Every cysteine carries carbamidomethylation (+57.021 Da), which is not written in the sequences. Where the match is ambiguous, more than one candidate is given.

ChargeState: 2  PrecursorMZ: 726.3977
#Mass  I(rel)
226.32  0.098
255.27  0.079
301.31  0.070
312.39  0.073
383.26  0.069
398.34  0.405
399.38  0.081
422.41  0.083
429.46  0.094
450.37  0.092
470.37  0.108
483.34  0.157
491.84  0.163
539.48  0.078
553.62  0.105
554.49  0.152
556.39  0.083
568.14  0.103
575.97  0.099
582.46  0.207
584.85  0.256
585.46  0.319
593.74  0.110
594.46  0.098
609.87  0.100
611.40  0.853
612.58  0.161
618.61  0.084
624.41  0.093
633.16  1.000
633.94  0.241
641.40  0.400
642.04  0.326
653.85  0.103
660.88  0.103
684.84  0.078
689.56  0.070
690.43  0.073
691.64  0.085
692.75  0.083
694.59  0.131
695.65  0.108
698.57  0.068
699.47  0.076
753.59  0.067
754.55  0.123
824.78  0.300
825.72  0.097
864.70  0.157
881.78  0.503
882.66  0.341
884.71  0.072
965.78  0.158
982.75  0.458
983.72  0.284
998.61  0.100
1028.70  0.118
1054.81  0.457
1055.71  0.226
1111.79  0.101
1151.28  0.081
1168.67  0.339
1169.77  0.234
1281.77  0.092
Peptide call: GLIGETGNVGRPGPK
Assignment confidence: almost certain, 99%
Chemical formula: C62H106N20O20 | Mass error: -5.8 ppm | Bonds covered: 10 of 14 | Observed mass: 1450.781 Da | Order taken from the database: G1-L2, N8-V9, G13-K15
Annotated peaks: 226.32 [y2-H2O] | 301.31 [y3] | 398.34 [y4] | 399.38 [y4 iso1] | 470.37 [b5] | 491.84 [y10++] | 553.62 [b6-H2O] | 554.49 [y5] | 556.39 [y11++] | 594.46 [y6-NH3] | 611.40 [y6] | 612.58 [y6 iso1] | 641.40 [y13++] | 824.78 [y8] | 825.72 [y8 iso1] | 864.70 [y9-NH3] | 881.78 [y9] | 882.66 [y9 iso1] | 982.75 [y10] | 983.72 [y10 iso1] | 1054.81 [b11] | 1055.71 [b11 iso1] | 1111.79 [y11] | 1168.67 [y12] | 1169.77 [y12 iso1] | 1281.77 [y13]

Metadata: The material is from Drosophila melanogaster. Experimental condition: strain: S2; material: cells, immunoprecipitated gel band. Enzymatic digestion was performed using trypsin. Instrument used: LTQ Orbitrap Elite. Fragmentation used: CID. Fragment m/z values are accurate only to about 0.5.